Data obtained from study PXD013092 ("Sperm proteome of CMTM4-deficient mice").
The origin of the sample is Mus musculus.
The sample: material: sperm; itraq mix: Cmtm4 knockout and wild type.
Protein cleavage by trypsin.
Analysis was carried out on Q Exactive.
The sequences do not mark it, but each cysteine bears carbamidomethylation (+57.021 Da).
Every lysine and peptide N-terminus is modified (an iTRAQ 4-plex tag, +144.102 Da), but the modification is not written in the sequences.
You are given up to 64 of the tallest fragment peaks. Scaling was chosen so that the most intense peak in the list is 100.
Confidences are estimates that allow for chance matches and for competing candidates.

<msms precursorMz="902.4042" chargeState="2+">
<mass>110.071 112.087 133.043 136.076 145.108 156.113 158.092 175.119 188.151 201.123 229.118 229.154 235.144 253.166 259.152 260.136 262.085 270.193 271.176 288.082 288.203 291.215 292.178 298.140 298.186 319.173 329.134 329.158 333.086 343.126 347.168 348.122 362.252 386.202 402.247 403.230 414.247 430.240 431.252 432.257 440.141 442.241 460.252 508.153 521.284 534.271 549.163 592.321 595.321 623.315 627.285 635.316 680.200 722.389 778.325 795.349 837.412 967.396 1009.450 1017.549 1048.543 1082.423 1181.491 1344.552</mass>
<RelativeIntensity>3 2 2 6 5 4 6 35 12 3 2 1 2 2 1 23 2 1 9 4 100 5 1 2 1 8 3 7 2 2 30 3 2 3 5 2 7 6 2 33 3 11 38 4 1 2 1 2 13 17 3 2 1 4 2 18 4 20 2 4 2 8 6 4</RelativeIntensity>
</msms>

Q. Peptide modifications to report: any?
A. Modifications to report: none.

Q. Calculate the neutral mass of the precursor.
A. M = (m/z − 1.00728) × 2 = 1802.794 Da.

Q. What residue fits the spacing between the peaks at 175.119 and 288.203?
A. Peak-to-peak difference 113.084; matches leucine or isoleucine (L/I), residue mass 113.084.

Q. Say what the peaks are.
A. 175.119 is y(1), 288.203 is y(2), 403.230 is y(3), 534.271 is y(4), 635.316 is y(5), 795.349 is y(6), 967.396 is y(8), 1082.423 is y(9), 1181.491 is y(10), 1344.552 is y(11), 260.136 is b(1), 347.168 is b(2), 460.252 is b(3), 623.315 is b(4), 722.389 is b(5), 837.412 is b(6), 1009.450 is b(8), 158.092 is y(1)-NH3, 270.193 is y(2)-H2O, 271.176 is y(2)-NH3, 386.202 is y(3)-NH3, 778.325 is y(6)-NH3, 329.158 is b(2)-H2O, 442.241 is b(3)-H2O, 319.173 is a(2), 432.257 is a(3), 595.321 is a(4), 201.123 is internal-SL, 229.118 is internal-DI, 262.085 is internal-CT, 288.082 is internal-DGD, 333.086 is internal-GDC, 348.122 is internal-TMD, 508.153 is internal-DCTM, 112.087 is imm. R-NH3, 133.043 is imm. C(cam), 136.076 is imm. Y, 145.108 is whole tag

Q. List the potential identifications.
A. DSLYVDGDCTMDIR
Conf.: 0.99